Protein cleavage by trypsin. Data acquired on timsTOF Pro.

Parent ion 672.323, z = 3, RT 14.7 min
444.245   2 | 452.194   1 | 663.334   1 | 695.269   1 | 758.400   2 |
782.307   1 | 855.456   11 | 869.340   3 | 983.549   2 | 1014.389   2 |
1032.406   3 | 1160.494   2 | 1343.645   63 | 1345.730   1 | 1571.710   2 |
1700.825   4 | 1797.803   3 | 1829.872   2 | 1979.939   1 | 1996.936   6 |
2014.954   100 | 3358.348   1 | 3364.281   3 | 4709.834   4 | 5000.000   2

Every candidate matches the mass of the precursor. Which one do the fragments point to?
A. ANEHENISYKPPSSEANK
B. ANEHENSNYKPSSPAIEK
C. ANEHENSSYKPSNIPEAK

C
The counts of b and y ions that match are 4 for A, 5 for B and 14 for C.

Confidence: 99%
Interpreted peaks: y4 = 444.25; b4 = 452.19; b6 = 695.27; y7 = 758.40; b7 = 782.31; y8 = 855.46; b8 = 869.34; y9 = 983.55; b9-H2O = 1014.39; b9 = 1032.41; b10 = 1160.49; b14 = 1571.71; y15 = 1700.83; b16 = 1797.80; y16 = 1829.87; precursor = 2014.95